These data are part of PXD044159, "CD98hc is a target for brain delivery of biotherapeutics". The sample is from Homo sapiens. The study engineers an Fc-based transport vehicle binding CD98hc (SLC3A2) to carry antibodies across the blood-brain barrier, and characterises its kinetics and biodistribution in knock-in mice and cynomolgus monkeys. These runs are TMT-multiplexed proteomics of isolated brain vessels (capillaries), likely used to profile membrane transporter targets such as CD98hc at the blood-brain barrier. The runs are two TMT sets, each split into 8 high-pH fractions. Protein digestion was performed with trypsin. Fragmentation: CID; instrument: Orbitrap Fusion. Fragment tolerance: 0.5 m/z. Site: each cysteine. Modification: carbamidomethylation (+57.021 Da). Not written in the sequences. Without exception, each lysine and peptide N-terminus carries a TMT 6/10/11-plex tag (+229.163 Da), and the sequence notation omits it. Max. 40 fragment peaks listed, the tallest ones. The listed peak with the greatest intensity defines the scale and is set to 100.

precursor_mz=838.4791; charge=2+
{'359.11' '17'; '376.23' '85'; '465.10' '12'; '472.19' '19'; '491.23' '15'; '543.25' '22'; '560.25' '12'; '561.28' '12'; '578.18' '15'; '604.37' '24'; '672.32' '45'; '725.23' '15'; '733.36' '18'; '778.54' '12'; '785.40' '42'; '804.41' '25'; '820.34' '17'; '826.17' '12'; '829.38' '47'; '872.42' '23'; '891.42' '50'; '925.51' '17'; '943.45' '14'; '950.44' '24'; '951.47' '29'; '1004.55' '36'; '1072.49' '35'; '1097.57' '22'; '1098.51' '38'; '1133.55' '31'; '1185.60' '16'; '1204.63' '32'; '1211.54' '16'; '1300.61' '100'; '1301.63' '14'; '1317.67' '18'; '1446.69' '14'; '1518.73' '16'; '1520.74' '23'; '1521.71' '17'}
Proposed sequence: ELAELSAELDK, 99%
Modifications: only the fixed ones; Chemical formula: C68[13C]8H128N14[15N]2O25; Theoretical neutral mass: 1674.9446 Da; Precursor error: -0.5 ppm; Explained intensity: 71%; Species: Homo sapiens; Stretches of unproven order: none
Identified fragments: y1 = 376.23, y2 = 491.23, y3 = 604.37, y4 = 733.36, y5 = 804.41, y6 = 891.42, y7 = 1004.55, y8 = 1133.55, y9 = 1204.63, y10 = 1317.67, b1 = 359.11, b2 = 472.19, b3 = 543.25, b4 = 672.32, b5 = 785.40, b6 = 872.42, b7 = 943.45, b8 = 1072.49, b9 = 1185.60, b10 = 1300.61, b7-H2O = 925.51, parent-H2O^2 = 829.38, b10 M+1 = 1301.63